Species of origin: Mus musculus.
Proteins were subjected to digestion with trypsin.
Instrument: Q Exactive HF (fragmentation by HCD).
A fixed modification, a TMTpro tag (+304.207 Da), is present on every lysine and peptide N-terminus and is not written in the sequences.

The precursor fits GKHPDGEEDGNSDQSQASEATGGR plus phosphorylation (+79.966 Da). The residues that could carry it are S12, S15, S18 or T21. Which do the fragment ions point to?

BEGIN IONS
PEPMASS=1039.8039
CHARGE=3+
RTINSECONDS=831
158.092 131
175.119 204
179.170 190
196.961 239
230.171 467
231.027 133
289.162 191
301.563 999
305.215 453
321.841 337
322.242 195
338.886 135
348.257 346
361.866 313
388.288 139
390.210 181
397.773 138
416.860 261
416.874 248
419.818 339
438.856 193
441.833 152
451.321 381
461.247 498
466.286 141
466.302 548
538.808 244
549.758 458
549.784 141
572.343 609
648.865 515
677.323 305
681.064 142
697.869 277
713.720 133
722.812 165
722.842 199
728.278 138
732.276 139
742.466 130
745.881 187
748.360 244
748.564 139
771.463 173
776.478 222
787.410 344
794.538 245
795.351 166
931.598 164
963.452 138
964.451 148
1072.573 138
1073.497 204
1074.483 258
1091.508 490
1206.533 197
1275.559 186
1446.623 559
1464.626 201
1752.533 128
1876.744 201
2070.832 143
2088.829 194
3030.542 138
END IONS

The ion evidence from y10 at 963.452, y11 at 1091.508 and y12 at 1206.533 matches a modified S12 and not a modification on S15. The ion evidence from y7 at 677.323, y8 at 748.360 and y11 at 1091.508 matches a modified S12 and not a modification on S18. Putting the modification on S12 matches y5 at 461.247, y7 at 677.323 and y11 at 1091.508; putting it on T21 does not. Result: site S12, GKHPDGEEDGNS(ph)DQSQASEATGGR.

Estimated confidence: 99%
Annotated peaks: [(572.34, "b5(2+)"), (1446.62, "y15-H3PO4"), (466.30, "b3(2+)"), (461.25, "y5"), (1091.51, "y11"), (305.22, "whole tag"), (787.41, "b9(2+)"), (677.32, "y7"), (1074.48, "y11-NH3"), (794.54, "b2"), (748.36, "y8"), (175.12, "y1"), (1073.50, "y11-H2O"), (1876.74, "y19-H3PO4"), (1206.53, "y12"), (2088.83, "y21-H3PO4"), (289.16, "y3"), (1275.56, "y13-H3PO4"), (390.21, "y4"), (931.60, "b3"), (964.45, "y10 isotope"), (963.45, "y10"), (397.77, "b2(2+)"), (158.09, "y1-NH3")]